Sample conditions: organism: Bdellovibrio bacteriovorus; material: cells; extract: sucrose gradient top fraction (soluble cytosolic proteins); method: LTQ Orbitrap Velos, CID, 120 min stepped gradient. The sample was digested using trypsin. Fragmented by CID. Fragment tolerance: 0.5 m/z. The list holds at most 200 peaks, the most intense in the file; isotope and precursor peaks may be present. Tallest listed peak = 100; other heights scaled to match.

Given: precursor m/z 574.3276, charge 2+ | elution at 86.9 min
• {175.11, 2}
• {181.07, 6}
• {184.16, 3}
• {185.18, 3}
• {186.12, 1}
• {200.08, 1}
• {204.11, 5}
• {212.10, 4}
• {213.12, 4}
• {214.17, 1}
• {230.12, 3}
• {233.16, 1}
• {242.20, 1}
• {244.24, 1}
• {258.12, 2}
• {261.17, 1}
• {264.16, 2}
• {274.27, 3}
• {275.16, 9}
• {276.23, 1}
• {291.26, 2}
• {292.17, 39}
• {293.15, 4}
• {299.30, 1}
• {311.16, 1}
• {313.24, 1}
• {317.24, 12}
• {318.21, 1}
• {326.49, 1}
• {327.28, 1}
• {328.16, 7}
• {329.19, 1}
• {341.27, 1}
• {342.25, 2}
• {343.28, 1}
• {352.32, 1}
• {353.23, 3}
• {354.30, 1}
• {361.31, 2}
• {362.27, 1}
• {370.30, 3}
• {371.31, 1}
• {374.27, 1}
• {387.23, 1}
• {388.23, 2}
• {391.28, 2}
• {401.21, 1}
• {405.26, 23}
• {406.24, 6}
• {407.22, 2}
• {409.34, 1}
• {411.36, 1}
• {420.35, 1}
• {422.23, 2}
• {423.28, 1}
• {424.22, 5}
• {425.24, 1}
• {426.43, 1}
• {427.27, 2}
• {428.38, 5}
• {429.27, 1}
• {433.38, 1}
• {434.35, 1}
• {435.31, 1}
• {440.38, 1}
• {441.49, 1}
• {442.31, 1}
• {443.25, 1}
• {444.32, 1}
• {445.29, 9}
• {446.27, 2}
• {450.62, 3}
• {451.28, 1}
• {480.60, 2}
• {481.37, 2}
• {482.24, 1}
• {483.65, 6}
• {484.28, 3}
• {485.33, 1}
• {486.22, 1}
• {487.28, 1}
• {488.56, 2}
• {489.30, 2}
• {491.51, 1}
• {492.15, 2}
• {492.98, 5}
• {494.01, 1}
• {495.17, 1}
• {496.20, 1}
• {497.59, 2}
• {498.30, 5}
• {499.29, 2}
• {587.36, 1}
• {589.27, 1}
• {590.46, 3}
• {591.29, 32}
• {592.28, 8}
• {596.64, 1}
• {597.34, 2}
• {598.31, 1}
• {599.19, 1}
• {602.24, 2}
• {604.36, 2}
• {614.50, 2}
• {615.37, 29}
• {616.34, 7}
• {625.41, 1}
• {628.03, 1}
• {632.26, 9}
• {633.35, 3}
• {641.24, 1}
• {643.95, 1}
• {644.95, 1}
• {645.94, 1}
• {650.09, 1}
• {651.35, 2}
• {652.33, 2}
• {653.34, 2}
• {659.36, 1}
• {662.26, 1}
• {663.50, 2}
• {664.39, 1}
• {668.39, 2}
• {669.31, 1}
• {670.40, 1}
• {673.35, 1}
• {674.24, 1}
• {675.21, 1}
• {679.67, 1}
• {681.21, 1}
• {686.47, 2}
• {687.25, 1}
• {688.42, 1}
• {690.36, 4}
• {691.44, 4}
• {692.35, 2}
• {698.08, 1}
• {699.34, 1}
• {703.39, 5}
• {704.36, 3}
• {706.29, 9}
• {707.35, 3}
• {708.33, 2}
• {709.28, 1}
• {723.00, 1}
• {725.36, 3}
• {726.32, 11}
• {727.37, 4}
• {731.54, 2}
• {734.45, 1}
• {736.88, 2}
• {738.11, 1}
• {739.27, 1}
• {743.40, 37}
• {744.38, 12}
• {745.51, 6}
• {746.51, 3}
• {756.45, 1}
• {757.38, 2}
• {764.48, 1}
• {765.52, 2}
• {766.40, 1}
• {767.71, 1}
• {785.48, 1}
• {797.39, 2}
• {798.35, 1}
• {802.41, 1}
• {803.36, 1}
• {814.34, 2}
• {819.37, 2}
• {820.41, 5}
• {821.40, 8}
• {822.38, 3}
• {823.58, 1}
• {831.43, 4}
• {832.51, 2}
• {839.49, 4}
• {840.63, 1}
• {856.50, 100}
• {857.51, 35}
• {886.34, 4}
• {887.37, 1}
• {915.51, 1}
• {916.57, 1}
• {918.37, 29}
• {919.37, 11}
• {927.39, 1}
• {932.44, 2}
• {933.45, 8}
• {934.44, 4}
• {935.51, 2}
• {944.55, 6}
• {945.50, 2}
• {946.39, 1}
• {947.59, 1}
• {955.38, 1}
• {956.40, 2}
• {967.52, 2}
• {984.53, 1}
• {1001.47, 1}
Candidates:
#1 YQLQVAQLGK: 0.99
Modifications: none | Calculated mass: 1146.6397 Da | Mass error: +0.8 ppm | Observed mass: 1146.641 Da | Residues whose order the peaks leave open: Y1-Q2, G9-K10
Peaks accounted for:
- 204.11: y2+
- 275.16: b2-NH3+
- 292.17: b2+
- 317.24: y3+
- 405.26: b3+
- 406.24: b3+ isotope
- 427.27: y4-H2O+
- 445.29: y4+
- 446.27: y4+ isotope
- 498.30: y5-H2O+
- 499.29: y5-H2O+ isotope
- 615.37: y6+
- 616.34: y6+ isotope
- 632.26: b5+
- 633.35: b5+ isotope
- 703.39: b6+
- 704.36: b6+ isotope
- 726.32: y7-NH3+
- 727.37: y7-NH3+ isotope
- 743.40: y7+
- 744.38: y7+ isotope
- 831.43: b7+
- 832.51: b7+ isotope
- 839.49: y8-NH3+
- 840.63: y8-NH3+ isotope
- 856.50: y8+
- 857.51: y8+ isotope
- 944.55: b8+
- 945.50: b8+ isotope